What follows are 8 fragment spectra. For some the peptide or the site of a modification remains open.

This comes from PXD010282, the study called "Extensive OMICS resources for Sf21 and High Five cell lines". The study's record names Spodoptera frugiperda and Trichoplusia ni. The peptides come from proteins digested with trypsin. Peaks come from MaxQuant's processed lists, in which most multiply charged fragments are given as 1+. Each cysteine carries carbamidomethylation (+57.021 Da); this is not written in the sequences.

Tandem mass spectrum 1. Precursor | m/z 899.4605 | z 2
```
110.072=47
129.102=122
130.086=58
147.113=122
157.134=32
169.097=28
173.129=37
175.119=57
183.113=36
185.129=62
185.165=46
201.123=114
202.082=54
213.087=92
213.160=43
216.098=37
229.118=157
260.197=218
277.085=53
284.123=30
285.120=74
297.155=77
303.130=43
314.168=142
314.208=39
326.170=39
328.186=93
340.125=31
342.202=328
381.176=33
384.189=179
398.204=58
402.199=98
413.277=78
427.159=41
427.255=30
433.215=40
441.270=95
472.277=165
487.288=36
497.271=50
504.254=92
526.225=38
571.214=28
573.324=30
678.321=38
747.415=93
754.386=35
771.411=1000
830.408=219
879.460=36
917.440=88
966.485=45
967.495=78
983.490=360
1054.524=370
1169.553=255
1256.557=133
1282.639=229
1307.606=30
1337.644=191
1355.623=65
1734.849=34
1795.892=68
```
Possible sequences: {"LDLVVSDHSPCTPDLK with an M+2 precursor": "90%"}
Matched intensity: 38% | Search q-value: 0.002 | Measured neutral mass: 1796.906 Da (M+2 peak)
Peaks accounted for:
```
110.072=47 <imm. H>
129.102=122 <y_1-H2O>
130.086=58 <y_1-NH3>
147.113=122 <y_1>
157.134=32 <?>
169.097=28 <?>
173.129=37 <?>
175.119=57 <?>
183.113=36 <?>
185.129=62 <?>
185.165=46 <?>
201.123=114 <a_2>
202.082=54 <?>
213.087=92 <?>
213.160=43 <?>
216.098=37 <?>
229.118=157 <b_2>
260.197=218 <y_2>
277.085=53 <?>
284.123=30 <?>
285.120=74 <?>
297.155=77 <?>
303.130=43 <?>
314.168=142 <?>
314.208=39 <a_3>
326.170=39 <internal PDL>
328.186=93 <internal DLV>
340.125=31 <internal SDH>
342.202=328 <b_3>
381.176=33 <?>
384.189=179 <?>
398.204=58 <?>
402.199=98 <?>
413.277=78 <a_4>
427.159=41 <internal SDHS>
427.255=30 <internal DLVV>
433.215=40 <?>
441.270=95 <b_4>
472.277=165 <y_4>
487.288=36 <?>
497.271=50 <?>
504.254=92 <?>
526.225=38 <?>
571.214=28 <internal PCTPD>
573.324=30 <y_5>
678.321=38 <y_12++>
747.415=93 <?>
754.386=35 <?>
771.411=1000 <?>
830.408=219 <y_7>
879.460=36 <b_8>
917.440=88 <y_8>
966.485=45 <b_9>
967.495=78 <b_9 M+1>
983.490=360 <?>
1054.524=370 <?>
1169.553=255 <?>
1256.557=133 <y_11>
1282.639=229 <?>
1307.606=30 <?>
1337.644=191 <?>
1355.623=65 <y_12>
1734.849=34 <?>
1795.892=68 <precursor>
```

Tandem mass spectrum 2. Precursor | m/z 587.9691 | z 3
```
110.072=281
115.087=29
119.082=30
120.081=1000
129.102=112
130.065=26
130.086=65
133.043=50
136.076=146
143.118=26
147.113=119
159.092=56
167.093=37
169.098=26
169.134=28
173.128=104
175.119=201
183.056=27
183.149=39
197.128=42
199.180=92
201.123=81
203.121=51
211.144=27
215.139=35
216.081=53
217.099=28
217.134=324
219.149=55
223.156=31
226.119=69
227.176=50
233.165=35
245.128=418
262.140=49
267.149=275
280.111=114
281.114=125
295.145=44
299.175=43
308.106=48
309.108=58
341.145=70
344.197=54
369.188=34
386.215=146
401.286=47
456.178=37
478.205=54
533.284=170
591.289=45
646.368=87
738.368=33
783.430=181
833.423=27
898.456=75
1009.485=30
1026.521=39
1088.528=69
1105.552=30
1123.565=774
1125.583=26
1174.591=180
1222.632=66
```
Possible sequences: {"FFPFVPQDHLFPNR with an M+1 precursor": "99%"}
Matched intensity: 66% | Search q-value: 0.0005 | Measured neutral mass: 1760.885 Da (M+1 peak)
Peaks accounted for:
```
110.072=281 <imm. H>
115.087=29 <?>
119.082=30 <?>
120.081=1000 <imm. F>
129.102=112 <?>
130.065=26 <?>
130.086=65 <?>
133.043=50 <?>
136.076=146 <?>
143.118=26 <?>
147.113=119 <?>
159.092=56 <?>
167.093=37 <?>
169.098=26 <?>
169.134=28 <internal VP-CO>
173.128=104 <?>
175.119=201 <y_1>
183.056=27 <?>
183.149=39 <?>
197.128=42 <internal VP>
199.180=92 <?>
201.123=81 <?>
203.121=51 <?>
211.144=27 <?>
215.139=35 <?>
216.081=53 <?>
217.099=28 <?>
217.134=324 <internal FP-CO>
219.149=55 <?>
223.156=31 <?>
226.119=69 <internal PQ>
227.176=50 <?>
233.165=35 <?>
245.128=418 <internal FP>
262.140=49 <?>
267.149=275 <y_4++>
280.111=114 <?>
281.114=125 <?>
295.145=44 <b_2>
299.175=43 <?>
308.106=48 <?>
309.108=58 <?>
341.145=70 <internal PQD>
344.197=54 <internal PFV>
369.188=34 <y_3-NH3>
386.215=146 <y_3>
401.286=47 <?>
456.178=37 <?>
478.205=54 <internal PQDH>
533.284=170 <y_4>
591.289=45 <internal PQDHL>
646.368=87 <y_5>
738.368=33 <?>
783.430=181 <y_6>
833.423=27 <?>
898.456=75 <y_7>
1009.485=30 <y_8-NH3>
1026.521=39 <y_8>
1088.528=69 <?>
1105.552=30 <y_9-H2O>
1123.565=774 <y_9>
1125.583=26 <?>
1174.591=180 <?>
1222.632=66 <y_10>
```

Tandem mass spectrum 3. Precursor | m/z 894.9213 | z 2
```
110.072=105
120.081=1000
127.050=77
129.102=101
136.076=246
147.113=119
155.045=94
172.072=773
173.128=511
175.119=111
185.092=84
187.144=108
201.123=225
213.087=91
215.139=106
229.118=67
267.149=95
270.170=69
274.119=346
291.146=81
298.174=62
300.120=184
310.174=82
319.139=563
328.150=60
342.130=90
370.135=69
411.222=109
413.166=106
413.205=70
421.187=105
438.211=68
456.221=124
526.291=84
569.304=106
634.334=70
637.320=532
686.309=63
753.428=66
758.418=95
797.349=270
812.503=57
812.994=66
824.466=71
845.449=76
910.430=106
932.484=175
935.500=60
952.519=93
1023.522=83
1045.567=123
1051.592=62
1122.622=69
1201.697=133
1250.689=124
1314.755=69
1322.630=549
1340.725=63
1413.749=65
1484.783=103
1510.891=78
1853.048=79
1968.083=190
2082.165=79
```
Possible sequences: {"GNFFPSDLLCPETYK with an M+1 precursor": "99%"}
Matched intensity: 54% | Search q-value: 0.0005 | Measured neutral mass: 1787.828 Da (M+1 peak)
Peaks accounted for:
```
110.072=105 <?>
120.081=1000 <imm. F>
127.050=77 <?>
129.102=101 <y_1-H2O>
136.076=246 <imm. Y>
147.113=119 <y_1>
155.045=94 <b_2-NH3>
172.072=773 <b_2>
173.128=511 <?>
175.119=111 <?>
185.092=84 <internal PS>
187.144=108 <?>
201.123=225 <internal DL-CO>
213.087=91 <?>
215.139=106 <?>
229.118=67 <internal DL>
267.149=95 <?>
270.170=69 <?>
274.119=346 <?>
291.146=81 <a_3>
298.174=62 <?>
300.120=184 <internal PSD>
310.174=82 <y_2>
319.139=563 <b_3>
328.150=60 <internal PET>
342.130=90 <?>
370.135=69 <?>
411.222=109 <y_3>
413.166=106 <?>
413.205=70 <internal PSDL>
421.187=105 <?>
438.211=68 <?>
456.221=124 <?>
526.291=84 <?>
569.304=106 <?>
634.334=70 <?>
637.320=532 <y_5>
686.309=63 <?>
753.428=66 <?>
758.418=95 <?>
797.349=270 <y_6>
812.503=57 <?>
812.994=66 <?>
824.466=71 <?>
845.449=76 <?>
910.430=106 <y_7>
932.484=175 <?>
935.500=60 <?>
952.519=93 <?>
1023.522=83 <y_8>
1045.567=123 <?>
1051.592=62 <?>
1122.622=69 <?>
1201.697=133 <?>
1250.689=124 <?>
1314.755=69 <?>
1322.630=549 <y_11>
1340.725=63 <?>
1413.749=65 <?>
1484.783=103 <?>
1510.891=78 <?>
1853.048=79 <?>
1968.083=190 <?>
2082.165=79 <?>
```

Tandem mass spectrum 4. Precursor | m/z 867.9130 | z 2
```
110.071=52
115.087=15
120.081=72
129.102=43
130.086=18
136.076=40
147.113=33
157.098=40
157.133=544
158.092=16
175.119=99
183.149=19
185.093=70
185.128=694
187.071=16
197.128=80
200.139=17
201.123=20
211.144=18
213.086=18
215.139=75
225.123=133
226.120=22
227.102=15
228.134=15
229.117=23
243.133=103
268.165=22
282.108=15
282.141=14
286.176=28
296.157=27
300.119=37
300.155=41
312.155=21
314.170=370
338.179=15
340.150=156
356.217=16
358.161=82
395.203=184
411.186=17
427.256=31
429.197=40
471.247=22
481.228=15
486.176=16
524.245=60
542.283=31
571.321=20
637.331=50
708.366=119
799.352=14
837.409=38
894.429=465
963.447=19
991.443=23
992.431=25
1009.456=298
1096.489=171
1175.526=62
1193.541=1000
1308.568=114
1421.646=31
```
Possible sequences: {"ALELDPSN[+0.9840]GEALEGYR": "99%"}
Matched intensity: 90% | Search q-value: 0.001 | Measured neutral mass: 1733.811 Da
Peaks accounted for:
```
110.071=52 <?>
115.087=15 <?>
120.081=72 <?>
129.102=43 <?>
130.086=18 <?>
136.076=40 <imm. Y>
147.113=33 <?>
157.098=40 <internal PS-CO>
157.133=544 <a_2>
158.092=16 <y_1-NH3>
175.119=99 <y_1>
183.149=19 <?>
185.093=70 <internal PS>
185.128=694 <b_2>
187.071=16 <internal GE>
197.128=80 <?>
200.139=17 <?>
201.123=20 <internal LD-CO>
211.144=18 <?>
213.086=18 <internal DP>
215.139=75 <internal LE-CO>
225.123=133 <internal LE-H2O>
226.120=22 <?>
227.102=15 <?>
228.134=15 <?>
229.117=23 <internal LD>
243.133=103 <internal LE>
268.165=22 <?>
282.108=15 <internal DPS-H2O>
282.141=14 <?>
286.176=28 <a_3>
296.157=27 <b_3-H2O>
300.119=37 <internal DPS>
300.155=41 <internal LEG>
312.155=21 <?>
314.170=370 <b_3>
338.179=15 <y_2>
340.150=156 <internal ELD-H2O>
356.217=16 <internal LEL>
358.161=82 <internal ELD>
395.203=184 <y_3>
411.186=17 <?>
427.256=31 <b_4>
429.197=40 <?>
471.247=22 <internal LELD>
481.228=15 <?>
486.176=16 <?>
524.245=60 <y_4>
542.283=31 <b_5>
571.321=20 <?>
637.331=50 <y_5>
708.366=119 <y_6>
799.352=14 <?>
837.409=38 <y_7>
894.429=465 <y_8>
963.447=19 <?>
991.443=23 <y_9-H2O>
992.431=25 <y_9-NH3>
1009.456=298 <y_9>
1096.489=171 <y_10>
1175.526=62 <y_11-H2O>
1193.541=1000 <y_11>
1308.568=114 <y_12>
1421.646=31 <y_13>
```

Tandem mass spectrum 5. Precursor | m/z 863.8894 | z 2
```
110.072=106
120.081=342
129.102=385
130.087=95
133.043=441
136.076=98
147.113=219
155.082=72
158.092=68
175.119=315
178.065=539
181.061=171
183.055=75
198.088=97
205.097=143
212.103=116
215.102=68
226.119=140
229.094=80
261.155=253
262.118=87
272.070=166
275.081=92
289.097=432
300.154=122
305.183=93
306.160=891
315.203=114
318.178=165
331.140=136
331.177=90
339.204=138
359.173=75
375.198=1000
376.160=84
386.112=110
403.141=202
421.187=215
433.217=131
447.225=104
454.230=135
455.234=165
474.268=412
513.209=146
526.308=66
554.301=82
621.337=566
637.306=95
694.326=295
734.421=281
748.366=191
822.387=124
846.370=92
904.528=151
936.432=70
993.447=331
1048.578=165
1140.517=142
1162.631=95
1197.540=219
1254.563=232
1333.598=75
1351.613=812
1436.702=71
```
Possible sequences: {"CQNCN[+0.9840]GSGIIFVGGNK with an M+1 precursor": "85%", "another sequence or form": "15%"}
Matched intensity: 41% | Measured neutral mass: 1725.764 Da (M+1 peak)
Peaks accounted for:
```
110.072=106 <?>
120.081=342 <imm. F>
129.102=385 <y_1-H2O>
130.087=95 <y_1-NH3>
133.043=441 <a_1>
136.076=98 <?>
147.113=219 <y_1>
155.082=72 <?>
158.092=68 <?>
175.119=315 <?>
178.065=539 <?>
181.061=171 <?>
183.055=75 <?>
198.088=97 <?>
205.097=143 <?>
212.103=116 <?>
215.102=68 <?>
226.119=140 <?>
229.094=80 <internal GGN>
261.155=253 <y_2>
262.118=87 <?>
272.070=166 <b_2-NH3>
275.081=92 <?>
289.097=432 <b_2>
300.154=122 <?>
305.183=93 <?>
306.160=891 <?>
315.203=114 <?>
318.178=165 <y_3>
331.140=136 <?>
331.177=90 <?>
339.204=138 <?>
359.173=75 <?>
375.198=1000 <y_4>
376.160=84 <?>
386.112=110 <b_3-NH3>
403.141=202 <b_3>
421.187=215 <?>
433.217=131 <?>
447.225=104 <?>
454.230=135 <?>
455.234=165 <?>
474.268=412 <y_5>
513.209=146 <?>
526.308=66 <?>
554.301=82 <?>
621.337=566 <y_6>
637.306=95 <?>
694.326=295 <?>
734.421=281 <y_7>
748.366=191 <?>
822.387=124 <?>
846.370=92 <?>
904.528=151 <y_9>
936.432=70 <?>
993.447=331 <?>
1048.578=165 <y_11>
1140.517=142 <?>
1162.631=95 <?>
1197.540=219 <?>
1254.563=232 <?>
1333.598=75 <?>
1351.613=812 <?>
1436.702=71 <?>
```

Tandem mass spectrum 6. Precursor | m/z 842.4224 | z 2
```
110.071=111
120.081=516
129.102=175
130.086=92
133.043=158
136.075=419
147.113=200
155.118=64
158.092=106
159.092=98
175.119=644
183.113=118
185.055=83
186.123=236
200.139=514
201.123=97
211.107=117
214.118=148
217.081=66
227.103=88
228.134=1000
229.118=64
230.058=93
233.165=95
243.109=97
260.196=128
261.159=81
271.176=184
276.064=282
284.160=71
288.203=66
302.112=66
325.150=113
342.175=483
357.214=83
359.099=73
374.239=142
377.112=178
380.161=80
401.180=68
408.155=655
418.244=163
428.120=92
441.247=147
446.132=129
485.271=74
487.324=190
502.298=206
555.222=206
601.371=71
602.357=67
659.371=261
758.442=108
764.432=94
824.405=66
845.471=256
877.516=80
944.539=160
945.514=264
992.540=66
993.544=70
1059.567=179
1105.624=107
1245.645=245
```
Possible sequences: {"CDTSLLDLYVNQLK with an M+2 precursor": "85%", "another sequence or form": "15%"}
Matched intensity: 27% | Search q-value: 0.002 | Measured neutral mass: 1682.830 Da (M+2 peak)
Peaks accounted for:
```
110.071=111 <?>
120.081=516 <?>
129.102=175 <y_1-H2O>
130.086=92 <y_1-NH3>
133.043=158 <a_1>
136.075=419 <imm. Y>
147.113=200 <y_1>
155.118=64 <?>
158.092=106 <?>
159.092=98 <?>
175.119=644 <?>
183.113=118 <?>
185.055=83 <?>
186.123=236 <?>
200.139=514 <?>
201.123=97 <?>
211.107=117 <?>
214.118=148 <?>
217.081=66 <?>
227.103=88 <?>
228.134=1000 <?>
229.118=64 <?>
230.058=93 <?>
233.165=95 <?>
243.109=97 <?>
260.196=128 <y_2>
261.159=81 <?>
271.176=184 <?>
276.064=282 <b_2>
284.160=71 <?>
288.203=66 <?>
302.112=66 <?>
325.150=113 <?>
342.175=483 <internal VNQ>
357.214=83 <?>
359.099=73 <b_3-H2O>
374.239=142 <?>
377.112=178 <b_3>
380.161=80 <?>
401.180=68 <?>
408.155=655 <?>
418.244=163 <?>
428.120=92 <?>
441.247=147 <?>
446.132=129 <b_4-H2O>
485.271=74 <y_4-NH3>
487.324=190 <?>
502.298=206 <y_4>
555.222=206 <?>
601.371=71 <y_5>
602.357=67 <?>
659.371=261 <?>
758.442=108 <?>
764.432=94 <y_6>
824.405=66 <?>
845.471=256 <?>
877.516=80 <y_7>
944.539=160 <?>
945.514=264 <?>
992.540=66 <y_8>
993.544=70 <y_8 M+1>
1059.567=179 <?>
1105.624=107 <y_9>
1245.645=245 <?>
```

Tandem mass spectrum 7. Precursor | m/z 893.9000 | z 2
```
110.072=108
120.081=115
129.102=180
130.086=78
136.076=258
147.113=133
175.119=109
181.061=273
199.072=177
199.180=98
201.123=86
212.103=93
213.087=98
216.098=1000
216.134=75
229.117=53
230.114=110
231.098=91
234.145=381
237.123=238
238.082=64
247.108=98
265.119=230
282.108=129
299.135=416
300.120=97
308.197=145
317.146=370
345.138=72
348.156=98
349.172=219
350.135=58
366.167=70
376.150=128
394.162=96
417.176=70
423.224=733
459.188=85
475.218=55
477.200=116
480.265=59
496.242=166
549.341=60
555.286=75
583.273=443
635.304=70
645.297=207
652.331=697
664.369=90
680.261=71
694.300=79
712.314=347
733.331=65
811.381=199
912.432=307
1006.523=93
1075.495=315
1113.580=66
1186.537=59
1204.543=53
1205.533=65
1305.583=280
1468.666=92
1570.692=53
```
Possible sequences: {"SQTYTEYTVESFDSK with an M+2 precursor": "99%"}
Matched intensity: 66% | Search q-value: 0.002 | Measured neutral mass: 1785.785 Da (M+2 peak)
Peaks accounted for:
```
110.072=108 <?>
120.081=115 <imm. F>
129.102=180 <y_1-H2O>
130.086=78 <y_1-NH3>
136.076=258 <imm. Y>
147.113=133 <y_1>
175.119=109 <?>
181.061=273 <?>
199.072=177 <b_2-NH3>
199.180=98 <?>
201.123=86 <internal TV>
212.103=93 <internal QT-H2O>
213.087=98 <internal TE-H2O>
216.098=1000 <b_2>
216.134=75 <y_2-H2O>
229.117=53 <internal VE>
230.114=110 <internal QT>
231.098=91 <internal TE>
234.145=381 <y_2>
237.123=238 <internal TY-CO>
238.082=64 <?>
247.108=98 <internal TY-H2O>
265.119=230 <internal TY>
282.108=129 <?>
299.135=416 <b_3-H2O>
300.120=97 <b_3-NH3>
308.197=145 <?>
317.146=370 <b_3>
345.138=72 <?>
348.156=98 <internal TYT-H2O>
349.172=219 <y_3>
350.135=58 <internal SFD>
366.167=70 <internal TYT>
376.150=128 <internal YTE-H2O>
394.162=96 <internal YTE>
417.176=70 <?>
423.224=733 <?>
459.188=85 <?>
475.218=55 <?>
477.200=116 <?>
480.265=59 <?>
496.242=166 <y_4>
549.341=60 <?>
555.286=75 <?>
583.273=443 <y_5>
635.304=70 <?>
645.297=207 <?>
652.331=697 <?>
664.369=90 <?>
680.261=71 <?>
694.300=79 <y_6-H2O>
712.314=347 <y_6>
733.331=65 <?>
811.381=199 <y_7>
912.432=307 <y_8>
1006.523=93 <?>
1075.495=315 <y_9>
1113.580=66 <?>
1186.537=59 <y_10-H2O>
1204.543=53 <y_10>
1205.533=65 <?>
1305.583=280 <y_11>
1468.666=92 <?>
1570.692=53 <?>
```

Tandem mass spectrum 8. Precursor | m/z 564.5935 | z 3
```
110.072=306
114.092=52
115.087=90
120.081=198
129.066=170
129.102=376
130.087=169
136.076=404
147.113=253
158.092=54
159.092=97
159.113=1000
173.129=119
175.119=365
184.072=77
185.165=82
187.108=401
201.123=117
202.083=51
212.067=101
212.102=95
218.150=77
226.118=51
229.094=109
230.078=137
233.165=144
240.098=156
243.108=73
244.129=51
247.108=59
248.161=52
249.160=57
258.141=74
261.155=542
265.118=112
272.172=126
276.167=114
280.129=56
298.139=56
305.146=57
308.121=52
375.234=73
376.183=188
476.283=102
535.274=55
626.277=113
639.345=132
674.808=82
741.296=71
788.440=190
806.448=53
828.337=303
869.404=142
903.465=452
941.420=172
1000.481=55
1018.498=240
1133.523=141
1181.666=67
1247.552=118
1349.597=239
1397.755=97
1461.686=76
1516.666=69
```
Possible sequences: {"NNITDDN[+0.9840]DRNELTR with an M+1 precursor": "50%", "NN[+0.9840]ITDDNDRNELTR with an M+1 precursor": "30%", "N[+0.9840]NITDDNDRNELTR with an M+1 precursor": "5%"}
Measured neutral mass: 1690.759 Da (M+1 peak)
Peaks accounted for (best match):
```
110.072=306 <?>
114.092=52 <?>
115.087=90 <?>
120.081=198 <?>
129.066=170 <?>
129.102=376 <?>
130.087=169 <?>
136.076=404 <?>
147.113=253 <?>
158.092=54 <y_1-NH3>
159.092=97 <?>
159.113=1000 <?>
173.129=119 <?>
175.119=365 <y_1>
184.072=77 <?>
185.165=82 <?>
187.108=401 <?>
201.123=117 <?>
202.083=51 <?>
212.067=101 <b_2-NH3>
212.102=95 <?>
218.150=77 <?>
226.118=51 <?>
229.094=109 <b_2>
230.078=137 <?>
233.165=144 <?>
240.098=156 <?>
243.108=73 <?>
244.129=51 <?>
247.108=59 <?>
248.161=52 <?>
249.160=57 <?>
258.141=74 <?>
261.155=542 <?>
265.118=112 <?>
272.172=126 <?>
276.167=114 <y_2>
280.129=56 <?>
298.139=56 <?>
305.146=57 <?>
308.121=52 <?>
375.234=73 <?>
376.183=188 <?>
476.283=102 <?>
535.274=55 <?>
626.277=113 <?>
639.345=132 <?>
674.808=82 <?>
741.296=71 <?>
788.440=190 <y_6>
806.448=53 <?>
828.337=303 <?>
869.404=142 <?>
903.465=452 <y_7>
941.420=172 <?>
1000.481=55 <y_8-H2O>
1018.498=240 <y_8>
1133.523=141 <y_9>
1181.666=67 <?>
1247.552=118 <?>
1349.597=239 <y_11>
1397.755=97 <?>
1461.686=76 <?>
1516.666=69 <b_13>
```